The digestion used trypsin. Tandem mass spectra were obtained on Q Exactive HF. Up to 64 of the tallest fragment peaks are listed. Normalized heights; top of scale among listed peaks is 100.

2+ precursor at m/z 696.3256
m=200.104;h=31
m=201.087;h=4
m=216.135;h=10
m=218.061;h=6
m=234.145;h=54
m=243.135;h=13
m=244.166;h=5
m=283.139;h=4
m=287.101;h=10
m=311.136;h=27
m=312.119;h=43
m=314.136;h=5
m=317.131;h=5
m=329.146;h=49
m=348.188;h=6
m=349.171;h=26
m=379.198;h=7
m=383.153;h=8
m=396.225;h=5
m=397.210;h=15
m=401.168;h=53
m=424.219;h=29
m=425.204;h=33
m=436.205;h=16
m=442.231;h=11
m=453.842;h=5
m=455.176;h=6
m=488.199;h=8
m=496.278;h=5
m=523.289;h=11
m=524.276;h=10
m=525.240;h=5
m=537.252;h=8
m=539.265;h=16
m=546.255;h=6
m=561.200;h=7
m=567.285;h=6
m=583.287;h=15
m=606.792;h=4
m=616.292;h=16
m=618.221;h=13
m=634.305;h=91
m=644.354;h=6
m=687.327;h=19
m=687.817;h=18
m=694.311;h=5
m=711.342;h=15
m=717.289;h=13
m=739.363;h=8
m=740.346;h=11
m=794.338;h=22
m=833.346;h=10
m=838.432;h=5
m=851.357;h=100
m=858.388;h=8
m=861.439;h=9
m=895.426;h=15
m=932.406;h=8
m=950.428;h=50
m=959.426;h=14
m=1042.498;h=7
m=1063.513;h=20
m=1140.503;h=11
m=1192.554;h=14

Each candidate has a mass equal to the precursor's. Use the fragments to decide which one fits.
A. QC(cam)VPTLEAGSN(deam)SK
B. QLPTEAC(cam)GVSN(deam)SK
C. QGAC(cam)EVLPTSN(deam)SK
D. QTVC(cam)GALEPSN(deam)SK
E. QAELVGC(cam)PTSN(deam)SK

Option E. Counting the matched b and y ions gives 3 for A, 3 for B, 5 for C, 3 for D and 13 for E.

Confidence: 90%
Peak annotations: 851.357 -> y(8)+, 634.305 -> y(6)+, 234.145 -> y(2)+, 401.168 -> internal-PTSN(deam), 950.428 -> y(9)+, 329.146 -> b(3)+, 312.119 -> b(3)-NH3+, 425.204 -> b(4)-NH3+, 200.104 -> b(2)+, 424.219 -> b(4)-H2O+, 311.136 -> b(3)-H2O+, 349.171 -> y(3)+, 794.338 -> y(7)+, 1063.513 -> y(10)+, 687.327 -> precursor-H2O++, 687.817 -> precursor-NH3++, 436.205 -> y(4)+, 616.292 -> y(6)-H2O+, 1192.554 -> y(11)+, 243.135 -> internal-EL, 442.231 -> b(4)+, 523.289 -> b(5)-H2O+, 1140.503 -> b(11)-H2O+, 740.346 -> b(7)-H2O+, 216.135 -> y(2)-H2O+, 833.346 -> y(8)-H2O+, 524.276 -> b(5)-NH3+, 488.199 -> internal-PTSN(deam)S, 537.252 -> y(5)+, 218.061 -> internal-GC(cam), 317.131 -> internal-VGC(cam), 201.087 -> internal-AE